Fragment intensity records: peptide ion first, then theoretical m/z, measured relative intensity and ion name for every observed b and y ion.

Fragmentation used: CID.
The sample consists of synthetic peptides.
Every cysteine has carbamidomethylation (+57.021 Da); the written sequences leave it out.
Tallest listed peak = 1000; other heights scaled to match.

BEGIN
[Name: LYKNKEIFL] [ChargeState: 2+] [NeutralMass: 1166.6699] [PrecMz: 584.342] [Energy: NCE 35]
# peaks
	277.155 (120) b2
	279.170 (340) y2
	325.200 (10) y5 2+
	388.719 (10) b6 2+
	392.254 (20) y3
	405.250 (30) b3
	445.261 (60) b7 2+
	446.269 (510) y7 2+
	519.293 (1000) b4
	521.297 (30) y4
	527.800 (630) y8 2+
	647.388 (60) b5
	649.392 (60) y5
	763.435 (260) y6
	776.430 (110) b6
	889.514 (490) b7
	891.530 (380) y7
	1036.583 (50) b8
	1054.593 (30) y8
END

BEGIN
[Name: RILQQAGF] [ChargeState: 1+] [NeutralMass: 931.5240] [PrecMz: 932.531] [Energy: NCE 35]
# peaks
	270.192 (20) b2
	294.145 (20) y3
	383.277 (140) b3
	422.203 (70) y4
	511.335 (450) b4
	550.262 (40) y5
	639.394 (370) b5
	663.346 (40) y6
	710.431 (250) b6
	767.452 (1000) b7
	776.430 (50) y7
END

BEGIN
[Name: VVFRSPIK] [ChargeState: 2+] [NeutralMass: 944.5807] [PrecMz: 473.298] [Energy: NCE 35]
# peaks
	147.113 (180) y1
	199.144 (140) b2
	260.197 (30) y2
	300.695 (20) y5 2+
	343.703 (80) b6 2+
	346.213 (20) b3
	357.250 (80) y3
	374.229 (200) y6 2+
	400.245 (40) b7 2+
	423.763 (300) y7 2+
	444.282 (400) y4
	502.314 (70) b4
	589.346 (110) b5
	600.383 (80) y5
	686.398 (40) b6
	747.451 (720) y6
	799.482 (1000) b7
	846.520 (60) y7
END

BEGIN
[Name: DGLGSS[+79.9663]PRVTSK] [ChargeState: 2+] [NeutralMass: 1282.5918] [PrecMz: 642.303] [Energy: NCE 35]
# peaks
	234.145 (10) y2
	286.140 (10) b3
	335.193 (70) y3
	343.161 (20) b4
	430.193 (10) b5
	434.261 (30) y4
	499.737 (90) y9 2+
	525.734 (10) b10 2+
	556.279 (40) y10 2+
	569.250 (20) b11 2+
	584.790 (1000) y11 2+
	590.362 (10) y5
	597.192 (30) b6
	687.415 (150) y6
	850.345 (20) b8
	854.413 (20) y7
	941.445 (20) y8
	949.414 (60) b9
	998.467 (30) y9
	1050.462 (20) b10
END

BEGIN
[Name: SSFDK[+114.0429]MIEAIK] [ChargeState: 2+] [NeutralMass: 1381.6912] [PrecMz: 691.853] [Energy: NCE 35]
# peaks
	260.197 (100) y2
	331.234 (260) y3
	340.156 (10) b5 2+
	437.167 (100) b4
	460.277 (480) y4
	473.773 (130) y7 2+
	526.740 (20) b8 2+
	531.287 (120) y8 2+
	562.258 (30) b9 2+
	573.361 (360) y5
	604.821 (1000) y9 2+
	618.800 (20) b10 2+
	648.337 (140) y10 2+
	679.305 (150) b5
	704.401 (470) y6
	810.345 (180) b6
	923.429 (320) b7
	946.539 (350) y7
	1052.472 (210) b8
	1061.566 (330) y8
	1123.509 (170) b9
	1208.634 (80) y9
	1236.593 (530) b10
END

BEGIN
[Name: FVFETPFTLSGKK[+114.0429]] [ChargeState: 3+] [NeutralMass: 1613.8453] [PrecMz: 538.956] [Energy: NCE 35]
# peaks
	247.144 (230) b2
	261.156 (60) y1
	267.156 (20) y4 2+
	323.698 (40) y5 2+
	374.222 (30) y6 2+
	389.251 (30) y2
	394.213 (30) b3
	446.272 (230) y3
	496.282 (90) y8 2+
	523.255 (100) b4
	533.304 (170) y4
	546.806 (80) y9 2+
	611.327 (60) y10 2+
	624.303 (50) b5
	646.388 (80) y5
	677.856 (30) b12 2+
	684.862 (1000) y11 2+
	721.356 (20) b6
	734.396 (40) y12 2+
	747.436 (40) y6
	868.424 (30) b7
	969.472 (50) b8
	991.557 (20) y8
END

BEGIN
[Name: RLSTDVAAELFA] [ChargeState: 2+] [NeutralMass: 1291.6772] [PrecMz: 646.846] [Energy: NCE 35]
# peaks
	237.123 (90) y2
	350.207 (40) y3
	407.725 (10) b8 2+
	458.272 (20) b4
	472.246 (140) b9 2+
	479.250 (50) y4
	528.788 (760) b10 2+
	550.287 (30) y5
	573.299 (80) b5
	602.322 (1000) b11 2+
	621.324 (40) y6
	672.367 (60) b6
	720.393 (10) y7
	743.405 (50) b7
	814.442 (90) b8
	943.484 (250) b9
	1056.568 (430) b10
END